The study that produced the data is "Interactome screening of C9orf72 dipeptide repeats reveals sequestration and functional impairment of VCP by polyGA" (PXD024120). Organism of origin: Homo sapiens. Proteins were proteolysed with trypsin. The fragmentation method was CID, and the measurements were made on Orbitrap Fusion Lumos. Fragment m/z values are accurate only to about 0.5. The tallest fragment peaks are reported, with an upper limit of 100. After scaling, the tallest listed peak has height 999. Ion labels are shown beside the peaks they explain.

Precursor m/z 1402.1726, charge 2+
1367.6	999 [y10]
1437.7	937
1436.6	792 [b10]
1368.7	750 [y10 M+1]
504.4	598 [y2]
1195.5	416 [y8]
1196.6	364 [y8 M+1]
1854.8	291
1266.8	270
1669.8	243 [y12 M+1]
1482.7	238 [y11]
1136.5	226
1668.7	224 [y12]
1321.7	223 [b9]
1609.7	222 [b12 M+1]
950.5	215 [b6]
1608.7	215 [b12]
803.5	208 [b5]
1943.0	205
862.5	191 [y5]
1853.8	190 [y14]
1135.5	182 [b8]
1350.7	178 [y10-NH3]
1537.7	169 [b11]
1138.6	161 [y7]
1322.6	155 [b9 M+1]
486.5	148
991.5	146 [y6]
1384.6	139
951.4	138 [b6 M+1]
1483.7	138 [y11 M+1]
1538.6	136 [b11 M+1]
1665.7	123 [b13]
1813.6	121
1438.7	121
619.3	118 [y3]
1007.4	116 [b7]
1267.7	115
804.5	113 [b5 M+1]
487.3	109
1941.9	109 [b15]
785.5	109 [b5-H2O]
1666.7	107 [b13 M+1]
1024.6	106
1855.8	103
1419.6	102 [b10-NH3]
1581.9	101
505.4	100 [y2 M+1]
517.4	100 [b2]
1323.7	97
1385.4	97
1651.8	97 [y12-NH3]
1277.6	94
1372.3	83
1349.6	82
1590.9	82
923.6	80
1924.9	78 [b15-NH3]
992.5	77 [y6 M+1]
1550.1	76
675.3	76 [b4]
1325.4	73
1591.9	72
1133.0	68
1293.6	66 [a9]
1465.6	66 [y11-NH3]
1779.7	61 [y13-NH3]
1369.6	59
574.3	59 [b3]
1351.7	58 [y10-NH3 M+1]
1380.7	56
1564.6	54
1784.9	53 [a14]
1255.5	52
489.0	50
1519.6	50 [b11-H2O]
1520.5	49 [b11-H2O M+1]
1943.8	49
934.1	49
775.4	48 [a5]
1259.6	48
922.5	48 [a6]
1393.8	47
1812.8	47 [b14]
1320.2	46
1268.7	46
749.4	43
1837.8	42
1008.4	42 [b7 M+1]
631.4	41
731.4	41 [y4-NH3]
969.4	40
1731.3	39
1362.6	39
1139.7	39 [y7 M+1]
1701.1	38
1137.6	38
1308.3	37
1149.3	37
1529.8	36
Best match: (tmt)-WTGTQFGQWDTAGFENEDQK(tmt) - 99%
PTMs: a TMT 6/10/11-plex tag on the N-terminus and a TMT 6/10/11-plex tag on K20
Elemental formula: C120[13C]8H181N29[15N]2O40
Calculated mass: 2802.3291 Da
Error: +0.5 ppm
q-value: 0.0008
Neutral mass: 2802.331 Da
Residues whose order the peaks leave open: W1-T2, N16-E17, Q19-K20